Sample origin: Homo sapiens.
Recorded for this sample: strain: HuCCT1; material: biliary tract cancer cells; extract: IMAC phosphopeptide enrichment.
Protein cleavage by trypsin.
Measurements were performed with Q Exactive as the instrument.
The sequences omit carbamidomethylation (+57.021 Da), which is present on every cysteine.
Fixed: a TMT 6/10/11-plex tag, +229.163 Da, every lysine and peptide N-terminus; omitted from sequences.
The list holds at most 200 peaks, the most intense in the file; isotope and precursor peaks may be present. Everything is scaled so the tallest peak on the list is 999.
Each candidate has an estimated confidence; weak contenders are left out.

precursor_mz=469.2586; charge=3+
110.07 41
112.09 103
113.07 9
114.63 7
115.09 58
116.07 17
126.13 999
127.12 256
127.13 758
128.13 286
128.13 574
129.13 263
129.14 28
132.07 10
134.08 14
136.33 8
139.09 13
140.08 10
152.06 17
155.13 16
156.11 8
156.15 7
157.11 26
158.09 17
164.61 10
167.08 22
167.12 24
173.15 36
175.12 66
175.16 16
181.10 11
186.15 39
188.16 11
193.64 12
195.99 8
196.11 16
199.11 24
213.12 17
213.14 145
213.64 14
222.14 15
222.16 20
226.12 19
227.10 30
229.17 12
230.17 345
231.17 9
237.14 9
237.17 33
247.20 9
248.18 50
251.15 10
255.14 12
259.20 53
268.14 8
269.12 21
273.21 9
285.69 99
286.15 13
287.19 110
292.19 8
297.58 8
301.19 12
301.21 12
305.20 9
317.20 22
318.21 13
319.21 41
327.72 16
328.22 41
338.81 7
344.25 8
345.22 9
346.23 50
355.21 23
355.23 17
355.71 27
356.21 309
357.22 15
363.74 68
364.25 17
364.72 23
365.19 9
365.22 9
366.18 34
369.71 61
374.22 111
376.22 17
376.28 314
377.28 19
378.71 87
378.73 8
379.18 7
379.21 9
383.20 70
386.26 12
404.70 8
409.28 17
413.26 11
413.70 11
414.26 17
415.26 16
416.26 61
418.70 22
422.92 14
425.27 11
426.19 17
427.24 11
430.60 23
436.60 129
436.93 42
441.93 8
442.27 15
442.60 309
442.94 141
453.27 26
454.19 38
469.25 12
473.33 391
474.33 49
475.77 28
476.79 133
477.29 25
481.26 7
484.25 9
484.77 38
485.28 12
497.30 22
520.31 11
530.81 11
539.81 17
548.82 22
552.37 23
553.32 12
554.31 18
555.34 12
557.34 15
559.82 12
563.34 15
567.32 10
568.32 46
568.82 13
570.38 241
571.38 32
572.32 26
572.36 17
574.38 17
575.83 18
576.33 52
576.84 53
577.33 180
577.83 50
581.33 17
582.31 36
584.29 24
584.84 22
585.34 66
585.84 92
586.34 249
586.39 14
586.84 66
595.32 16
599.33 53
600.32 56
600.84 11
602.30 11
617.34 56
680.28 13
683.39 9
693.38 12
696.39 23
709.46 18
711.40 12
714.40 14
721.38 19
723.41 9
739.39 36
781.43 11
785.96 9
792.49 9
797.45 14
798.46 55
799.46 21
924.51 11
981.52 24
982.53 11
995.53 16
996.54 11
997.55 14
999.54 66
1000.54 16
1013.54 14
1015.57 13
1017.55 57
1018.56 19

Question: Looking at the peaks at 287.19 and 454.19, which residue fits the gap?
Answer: The interval measures 167.00 and matches serine (S) with phosphorylation, residue mass 167.00.

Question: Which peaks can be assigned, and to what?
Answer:
* 126.13 = reporter ion
* 127.13 = reporter ion
* 128.13 = reporter ion
* 473.33 = y2+
* 230.17 = cleaved tag
* 376.28 = y1+
* 356.21 = b2-H3PO4+
* 128.13 = reporter ion
* 129.13 = reporter ion
* 127.12 = reporter ion
* 570.38 = y3+
* 476.79 = y6++
* 436.60 = precursor-H3PO4+++
* 287.19 = b1+
* 112.09 = imm. R-NH3
* 285.69 = y3++
* 383.20 = PER internal
* 363.74 = y4++
* 369.71 = b5-H3PO4++
* 259.20 = a1+
* 474.33 = y2+ 13C
* 436.93 = precursor-H3PO4+++ 13C
* 454.19 = b2+
* 582.31 = b4-H3PO4+
* 237.17 = y2++
* 571.38 = y3+ 13C
* 129.14 = reporter ion
* 453.27 = b3-H3PO4+
* 477.29 = y6++ 13C
* 552.37 = y3-H2O+
* 418.70 = b5++
* 377.28 = y1+ 13C
* 709.46 = y4-NH3+
* 355.23 = y4-NH3++
* 426.19 = a2+
* 364.25 = y4++ 13C
* 357.22 = b2-H3PO4+ 13C
* 680.28 = b4+
* 469.25 = precursor+++
* 231.17 = cleaved tag 13C
* 365.19 = PER-H2O internal

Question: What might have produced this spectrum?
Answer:
  GS[Phospho]PERPPK - confident, 99%

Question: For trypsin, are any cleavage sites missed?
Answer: Missed sites: 0.

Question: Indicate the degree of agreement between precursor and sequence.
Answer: Taking 469.2583 as the calculated m/z, the error equals +0.5 ppm.

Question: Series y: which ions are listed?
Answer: y1, y2, y3, y4 and y6.